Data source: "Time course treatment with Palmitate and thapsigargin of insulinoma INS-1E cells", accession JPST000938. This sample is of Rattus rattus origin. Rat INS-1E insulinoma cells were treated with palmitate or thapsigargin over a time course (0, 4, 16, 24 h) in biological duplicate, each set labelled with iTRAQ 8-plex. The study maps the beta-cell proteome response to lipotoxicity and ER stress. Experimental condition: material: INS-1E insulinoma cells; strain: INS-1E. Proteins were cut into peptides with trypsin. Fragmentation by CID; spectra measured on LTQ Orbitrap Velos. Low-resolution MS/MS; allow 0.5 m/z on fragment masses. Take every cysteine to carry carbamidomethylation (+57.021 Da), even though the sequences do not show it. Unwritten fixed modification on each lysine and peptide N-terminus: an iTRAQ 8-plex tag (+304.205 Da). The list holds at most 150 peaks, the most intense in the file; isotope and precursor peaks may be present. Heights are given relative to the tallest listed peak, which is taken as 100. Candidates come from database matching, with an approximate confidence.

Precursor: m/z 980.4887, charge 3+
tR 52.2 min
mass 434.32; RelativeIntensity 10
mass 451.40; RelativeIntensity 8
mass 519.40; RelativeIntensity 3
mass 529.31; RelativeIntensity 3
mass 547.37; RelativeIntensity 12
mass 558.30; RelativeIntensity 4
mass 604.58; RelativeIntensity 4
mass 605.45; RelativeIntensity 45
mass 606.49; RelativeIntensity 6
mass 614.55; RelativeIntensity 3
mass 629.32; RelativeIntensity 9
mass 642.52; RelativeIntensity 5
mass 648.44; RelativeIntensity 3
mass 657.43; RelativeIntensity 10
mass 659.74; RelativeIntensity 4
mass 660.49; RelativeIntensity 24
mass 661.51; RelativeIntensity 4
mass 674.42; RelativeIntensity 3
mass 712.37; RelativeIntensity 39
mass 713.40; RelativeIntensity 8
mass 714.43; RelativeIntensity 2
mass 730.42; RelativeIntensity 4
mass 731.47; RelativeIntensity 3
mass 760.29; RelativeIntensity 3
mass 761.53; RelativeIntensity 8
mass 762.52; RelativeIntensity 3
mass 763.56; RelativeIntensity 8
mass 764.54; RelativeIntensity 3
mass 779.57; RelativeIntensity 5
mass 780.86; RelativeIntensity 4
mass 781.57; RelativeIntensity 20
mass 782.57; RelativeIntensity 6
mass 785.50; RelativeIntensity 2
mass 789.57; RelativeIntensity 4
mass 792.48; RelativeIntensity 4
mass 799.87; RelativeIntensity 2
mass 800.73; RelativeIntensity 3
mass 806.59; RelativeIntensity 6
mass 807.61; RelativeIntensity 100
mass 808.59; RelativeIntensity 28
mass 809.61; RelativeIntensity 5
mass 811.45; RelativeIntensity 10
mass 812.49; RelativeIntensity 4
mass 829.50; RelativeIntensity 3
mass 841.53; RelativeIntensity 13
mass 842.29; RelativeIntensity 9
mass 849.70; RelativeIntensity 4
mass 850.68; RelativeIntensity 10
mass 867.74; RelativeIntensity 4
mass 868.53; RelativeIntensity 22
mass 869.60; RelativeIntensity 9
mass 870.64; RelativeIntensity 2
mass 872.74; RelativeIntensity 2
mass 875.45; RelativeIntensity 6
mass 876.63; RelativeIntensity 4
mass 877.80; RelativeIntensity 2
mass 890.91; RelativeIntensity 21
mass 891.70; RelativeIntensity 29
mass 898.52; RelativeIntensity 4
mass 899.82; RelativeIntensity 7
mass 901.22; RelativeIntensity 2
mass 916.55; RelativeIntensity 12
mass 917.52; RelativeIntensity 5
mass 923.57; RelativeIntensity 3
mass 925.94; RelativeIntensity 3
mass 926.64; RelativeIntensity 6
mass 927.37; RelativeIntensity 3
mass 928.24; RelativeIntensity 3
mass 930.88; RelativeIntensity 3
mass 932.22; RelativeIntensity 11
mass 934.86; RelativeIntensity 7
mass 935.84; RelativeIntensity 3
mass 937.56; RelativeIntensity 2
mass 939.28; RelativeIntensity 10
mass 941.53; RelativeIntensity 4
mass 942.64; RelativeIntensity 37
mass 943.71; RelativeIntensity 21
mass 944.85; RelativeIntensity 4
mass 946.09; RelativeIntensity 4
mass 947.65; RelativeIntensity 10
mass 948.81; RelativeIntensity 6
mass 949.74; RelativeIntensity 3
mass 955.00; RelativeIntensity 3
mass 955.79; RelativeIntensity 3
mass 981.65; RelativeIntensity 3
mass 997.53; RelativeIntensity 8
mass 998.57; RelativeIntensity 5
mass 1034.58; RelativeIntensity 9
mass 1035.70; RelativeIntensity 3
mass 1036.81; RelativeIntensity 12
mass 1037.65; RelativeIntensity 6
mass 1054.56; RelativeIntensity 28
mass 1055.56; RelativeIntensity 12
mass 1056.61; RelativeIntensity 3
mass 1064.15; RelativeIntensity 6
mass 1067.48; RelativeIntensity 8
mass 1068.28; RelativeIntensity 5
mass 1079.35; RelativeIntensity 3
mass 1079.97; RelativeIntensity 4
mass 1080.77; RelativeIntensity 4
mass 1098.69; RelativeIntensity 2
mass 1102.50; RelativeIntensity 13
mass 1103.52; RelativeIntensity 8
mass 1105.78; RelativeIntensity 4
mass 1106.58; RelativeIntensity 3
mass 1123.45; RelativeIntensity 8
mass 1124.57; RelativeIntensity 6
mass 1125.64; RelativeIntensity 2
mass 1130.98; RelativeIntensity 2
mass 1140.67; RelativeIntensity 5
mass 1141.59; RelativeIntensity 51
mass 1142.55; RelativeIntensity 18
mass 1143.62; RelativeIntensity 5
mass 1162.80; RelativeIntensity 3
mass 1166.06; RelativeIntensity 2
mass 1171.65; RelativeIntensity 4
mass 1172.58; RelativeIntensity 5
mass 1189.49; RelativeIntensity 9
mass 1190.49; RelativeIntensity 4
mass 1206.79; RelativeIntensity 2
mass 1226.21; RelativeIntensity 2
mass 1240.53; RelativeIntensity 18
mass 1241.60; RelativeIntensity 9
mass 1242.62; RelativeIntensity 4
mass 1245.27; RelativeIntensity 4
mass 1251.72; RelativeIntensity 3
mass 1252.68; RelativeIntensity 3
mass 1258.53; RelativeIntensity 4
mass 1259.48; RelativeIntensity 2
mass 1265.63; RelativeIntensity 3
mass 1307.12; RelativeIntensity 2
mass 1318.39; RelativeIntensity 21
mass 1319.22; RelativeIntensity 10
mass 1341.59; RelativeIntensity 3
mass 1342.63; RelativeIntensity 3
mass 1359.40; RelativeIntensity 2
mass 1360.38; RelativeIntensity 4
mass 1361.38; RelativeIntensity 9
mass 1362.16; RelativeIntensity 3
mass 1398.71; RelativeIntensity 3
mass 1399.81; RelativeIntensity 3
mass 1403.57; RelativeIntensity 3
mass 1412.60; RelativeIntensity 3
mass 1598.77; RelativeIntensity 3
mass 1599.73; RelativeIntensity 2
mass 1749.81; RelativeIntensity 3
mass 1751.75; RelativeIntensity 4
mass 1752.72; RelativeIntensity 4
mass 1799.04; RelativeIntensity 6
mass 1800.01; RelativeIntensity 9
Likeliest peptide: ELLFYPPSM(ox)EATVSGESCP(ox)GK
Estimated confidence: moderate, 65%
Lower-ranked matches: none of these (very low, 35%)
Precursor neutral mass: 2938.444 Da
Fragment matches:
451.40 y1
781.57 y4
868.53 y5
997.53 y6
1054.56 y7
1141.59 y8
1240.53 y9
1140.67 y18^2
434.32 b1
547.37 b2
660.49 b3
807.61 b4
1251.72 b8
1398.71 b9
1598.77 b11
850.68 b12^2
1799.04 b13
1036.81 b16^2
789.57 b4-H2O
841.53 b12-H2O^2
519.40 a2
942.64 a5
1067.48 y17^2 or b6
661.51 b3 isotope
782.57 y4 isotope
808.59 b4 isotope
869.60 y5 isotope
998.57 y6 isotope
1055.56 y7 isotope
1142.55 y8 isotope
1241.60 y9 isotope
1252.68 b8 isotope
1399.81 b9 isotope
1599.73 b11 isotope